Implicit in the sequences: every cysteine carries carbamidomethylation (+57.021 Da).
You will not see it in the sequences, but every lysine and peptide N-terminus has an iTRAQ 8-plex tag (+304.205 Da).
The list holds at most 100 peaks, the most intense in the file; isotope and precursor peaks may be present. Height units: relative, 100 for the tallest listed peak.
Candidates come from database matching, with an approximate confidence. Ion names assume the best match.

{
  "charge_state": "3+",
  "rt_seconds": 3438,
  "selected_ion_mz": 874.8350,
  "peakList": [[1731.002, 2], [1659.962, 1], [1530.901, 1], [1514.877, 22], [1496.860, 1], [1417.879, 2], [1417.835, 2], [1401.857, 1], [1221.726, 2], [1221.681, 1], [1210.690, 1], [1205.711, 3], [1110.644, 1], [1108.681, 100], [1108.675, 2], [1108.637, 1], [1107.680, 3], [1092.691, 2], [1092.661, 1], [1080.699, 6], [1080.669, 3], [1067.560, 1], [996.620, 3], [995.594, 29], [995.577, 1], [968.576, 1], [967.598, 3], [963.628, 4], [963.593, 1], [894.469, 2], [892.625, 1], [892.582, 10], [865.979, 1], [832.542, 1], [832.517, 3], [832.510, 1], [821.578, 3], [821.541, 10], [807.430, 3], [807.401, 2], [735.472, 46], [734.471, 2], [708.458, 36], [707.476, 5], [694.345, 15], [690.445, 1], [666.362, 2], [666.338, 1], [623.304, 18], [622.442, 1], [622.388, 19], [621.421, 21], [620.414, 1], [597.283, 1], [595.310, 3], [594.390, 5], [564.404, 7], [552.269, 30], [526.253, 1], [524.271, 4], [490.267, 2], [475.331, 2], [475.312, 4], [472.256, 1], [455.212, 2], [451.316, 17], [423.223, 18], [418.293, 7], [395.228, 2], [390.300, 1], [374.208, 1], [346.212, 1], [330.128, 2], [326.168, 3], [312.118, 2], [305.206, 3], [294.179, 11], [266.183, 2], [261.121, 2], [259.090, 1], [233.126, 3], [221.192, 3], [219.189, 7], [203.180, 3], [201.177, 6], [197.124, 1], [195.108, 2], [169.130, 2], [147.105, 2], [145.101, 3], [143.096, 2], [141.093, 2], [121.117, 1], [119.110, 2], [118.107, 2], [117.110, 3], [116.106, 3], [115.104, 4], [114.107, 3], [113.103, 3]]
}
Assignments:
| m/z | ion |
|---|---|
| 113.10 | tag reporter |
| 114.11 | tag reporter |
| 115.10 | tag reporter |
| 116.11 | tag reporter |
| 117.11 | tag reporter |
| 118.11 | tag reporter |
| 119.11 | tag reporter |
| 121.12 | tag reporter |
| 312.12 | int EEA-18 |
| 330.13 | int EEA |
| 374.21 | int LPY |
| 390.30 | a(1) |
| 418.29 | b(1) |
| 423.22 | int PPVE |
| 451.32 | y(1) |
| 455.21 | int PVEE |
| 475.31 | b(2) |
| 526.25 | int PVEEA |
| 552.27 | int PPVEE |
| 564.40 | y(2) |
| 594.39 | a(3) |
| 621.42 | y(3) |
| 622.39 | b(3) |
| 623.30 | int PPVEEA |
| 690.45 | y(4)-18 |
| 707.48 | a(4) |
| 708.46 | y(4) |
| 735.47 | b(4) |
| 821.54 | y(5) |
| 832.52 | b(5) |
| 892.58 | y(6) |
| 963.63 | y(7) |
| 967.60 | a(6) |
| 995.59 | b(6) |
| 1092.66 | y(8) |
| 1108.68 | b(7) |
| 1205.71 | b(8) |
| 1221.68 | y(9) |
| 1401.86 | b(10) |
| 1417.84 | y(11) |
| 1496.86 | y(12)-18 |
| 1514.88 | y(12) |
| 1530.90 | b(11) |
| 1659.96 | b(12) |
| 1731.00 | b(13) |
Shortlist:
1. LGFLPYLPPVEEAAISGLK 99%
Elemental formula: C111[13C]14H200N26[15N]2O32 | Calculated monoisotopic mass: 2621.5294 Da | Precursor error: -17.6 ppm | Matched intensity: 77% | Backbone bonds with an ion: 17 of 18 | Observed mass: 2621.483 Da | Order not shown by the fragments: P9-V10

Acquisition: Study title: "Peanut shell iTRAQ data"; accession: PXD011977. Sample origin: Arachis hypogaea. Experimental condition: run type: fraction series; material: shell; extract: high-pH reversed-phase peptide fraction; itraq channels: mixed treatment conditions. The digest was prepared with trypsin. Recorded on TripleTOF 5600.